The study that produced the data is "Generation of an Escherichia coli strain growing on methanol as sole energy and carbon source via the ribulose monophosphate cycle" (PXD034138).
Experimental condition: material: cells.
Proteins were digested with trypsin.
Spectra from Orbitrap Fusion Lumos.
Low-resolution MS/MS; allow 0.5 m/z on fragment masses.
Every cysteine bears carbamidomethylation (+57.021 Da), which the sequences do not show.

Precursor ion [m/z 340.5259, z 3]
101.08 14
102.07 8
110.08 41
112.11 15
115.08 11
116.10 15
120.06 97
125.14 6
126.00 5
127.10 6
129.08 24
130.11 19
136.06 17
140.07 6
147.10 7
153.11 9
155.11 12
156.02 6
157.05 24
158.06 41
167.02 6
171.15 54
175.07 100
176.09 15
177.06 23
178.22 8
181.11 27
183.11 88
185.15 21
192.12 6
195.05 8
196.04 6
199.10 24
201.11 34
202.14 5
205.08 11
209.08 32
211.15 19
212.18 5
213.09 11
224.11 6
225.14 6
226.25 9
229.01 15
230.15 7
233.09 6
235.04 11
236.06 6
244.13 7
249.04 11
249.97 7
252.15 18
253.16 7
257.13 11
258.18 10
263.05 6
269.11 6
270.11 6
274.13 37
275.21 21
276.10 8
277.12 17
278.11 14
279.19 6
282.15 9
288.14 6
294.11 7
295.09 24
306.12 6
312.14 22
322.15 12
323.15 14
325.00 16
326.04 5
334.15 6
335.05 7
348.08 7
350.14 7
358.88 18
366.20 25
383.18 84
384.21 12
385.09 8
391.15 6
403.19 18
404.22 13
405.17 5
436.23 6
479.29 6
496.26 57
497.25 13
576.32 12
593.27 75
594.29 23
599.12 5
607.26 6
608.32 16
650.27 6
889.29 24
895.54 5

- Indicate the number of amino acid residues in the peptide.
  The peptide has 9 residues.

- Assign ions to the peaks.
  y1 175.07, y2 312.14, y3 383.18, y3^2+ 192.12, y4 496.26, y5 593.27, b2 229.01, y1-NH3 158.06, y2-H2O 294.11, y2-NH3 295.09, y3-NH3 366.20, y5-NH3 576.32, b4-H2O^2+ 205.08, a2 201.11, y1-H2O or y2^2+ 157.05, Imm-H 110.08, y3 isotope 384.21, y4 isotope 497.25, y5 isotope 594.29

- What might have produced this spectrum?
    LDPTPIAHR - secure, 99%

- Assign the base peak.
  Ion y1 is the peak at m/z 175.07: the last residue (R), charge 1+.

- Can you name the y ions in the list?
  y1, y2, y3, y4 and y5.